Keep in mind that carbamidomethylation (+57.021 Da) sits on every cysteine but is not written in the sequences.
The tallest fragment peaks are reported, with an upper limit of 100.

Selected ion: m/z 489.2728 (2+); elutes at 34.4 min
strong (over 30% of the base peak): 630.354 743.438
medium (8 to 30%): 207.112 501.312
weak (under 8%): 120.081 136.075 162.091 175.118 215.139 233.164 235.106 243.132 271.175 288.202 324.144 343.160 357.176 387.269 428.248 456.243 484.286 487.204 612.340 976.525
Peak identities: 175.118: y1 +R, 288.202: y2 +I, 387.269: y3 +V, 501.312: y4 +N, 630.354: y5 +E, 743.438: y6 +L, 235.106: b2 +SF, 271.175: y2-NH3, 484.286: y4-NH3, 612.340: y5-H2O, 207.112: a2, 215.139: internal LE-CO, 243.132: internal LE, 343.160: internal ENV, 357.176: internal LEN, 456.243: internal LENV, 120.081: immonium F
Peptide matches:
  SFLENVIR (confidence 99%)
PTMs: none
Elemental formula: C44H72N12O13
Calculated mass: 976.5342 Da
Intensity explained: 95%
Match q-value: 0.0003
Protein: Histone H4 (PPAR00522_LOCUS3105, A0A6U0UCU0)
Observed mass: 976.531 Da

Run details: The sample analysed here came from Polytomella sp. SAG 198.80. The protease here was trypsin. Run on Q Exactive HF.